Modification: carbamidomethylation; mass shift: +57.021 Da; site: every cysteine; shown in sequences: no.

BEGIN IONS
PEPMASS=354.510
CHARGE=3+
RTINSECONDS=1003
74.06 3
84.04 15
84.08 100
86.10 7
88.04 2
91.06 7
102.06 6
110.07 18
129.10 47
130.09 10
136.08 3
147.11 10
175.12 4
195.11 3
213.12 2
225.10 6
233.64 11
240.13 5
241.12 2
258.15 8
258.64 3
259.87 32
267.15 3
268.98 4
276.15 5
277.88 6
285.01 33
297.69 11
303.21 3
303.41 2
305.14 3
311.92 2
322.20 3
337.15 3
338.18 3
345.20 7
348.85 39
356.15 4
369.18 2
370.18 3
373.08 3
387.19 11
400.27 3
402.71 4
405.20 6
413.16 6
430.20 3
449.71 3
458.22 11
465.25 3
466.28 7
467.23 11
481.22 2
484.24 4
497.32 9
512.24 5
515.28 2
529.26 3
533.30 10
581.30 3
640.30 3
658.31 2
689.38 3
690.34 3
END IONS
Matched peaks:
| m/z | ion |
|---|---|
| 74.06 | y1 2+ |
| 84.04 | immonium Q-NH3 |
| 84.08 | immonium K-NH3 |
| 88.04 | immonium D |
| 110.07 | immonium H |
| 129.10 | y1-H2O |
| 130.09 | y1-NH3 |
| 136.08 | immonium Y |
| 147.11 | y1 |
| 225.10 | b2 |
| 233.64 | y3 2+ |
| 303.21 | y2 |
| 466.28 | y3 |
| 481.22 | b4 |
| 581.30 | y4 |
Best hit: HSQQDYRK 0.90
Mods: none; Elemental formula: C44H68N16O15; Calculated mass: 1060.5050 Da; Backbone bonds with an ion: 5 of 7; Measured neutral mass: 1060.508 Da; Order not fixed by the main ion series: H1-S2

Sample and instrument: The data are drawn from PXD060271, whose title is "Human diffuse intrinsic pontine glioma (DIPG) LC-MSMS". Species sampled: Homo sapiens. The study examines how H3.3K27M oncohistones drive CREB5/ID1 expression to sustain stem-like states in diffuse intrinsic pontine glioma (DIPG) cells, and how CREB5 works with the chromatin remodeler BRG1. This dataset is an anti-Flag immunoprecipitation mass spectrometry experiment in DIPG cells, comparing a Flag-tagged bait with an empty vector control. The protein sample was treated with trypsin for digestion. Spectra were recorded on Q Exactive HF using HCD fragmentation.